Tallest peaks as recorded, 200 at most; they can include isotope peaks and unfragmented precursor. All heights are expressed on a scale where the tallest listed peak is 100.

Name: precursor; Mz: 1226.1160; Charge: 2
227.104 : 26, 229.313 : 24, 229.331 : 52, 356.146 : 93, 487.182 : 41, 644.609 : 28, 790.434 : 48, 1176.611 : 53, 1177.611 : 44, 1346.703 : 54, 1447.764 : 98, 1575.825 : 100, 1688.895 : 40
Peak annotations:
ion	m/z
y7	790.434
y11	1176.611
y13	1346.703
y14	1447.764
y15	1575.825
y16	1688.895
internal PE	227.104
internal PEE	356.146
y11 M+1	1177.611
Shortlist:
  IYPEEMIQTGISAIDVMNSIAR (prob. 0.90)
Elemental formula: C106H175N27O35S2; Calculated mass: 2450.2185 Da; Precursor error: -0.4 ppm

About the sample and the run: The analysed material came from Caenorhabditis elegans. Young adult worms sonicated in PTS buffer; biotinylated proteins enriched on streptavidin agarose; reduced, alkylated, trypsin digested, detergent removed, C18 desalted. Protein cleavage by trypsin. MS2 spectra: HCD, acquired on Q Exactive HF.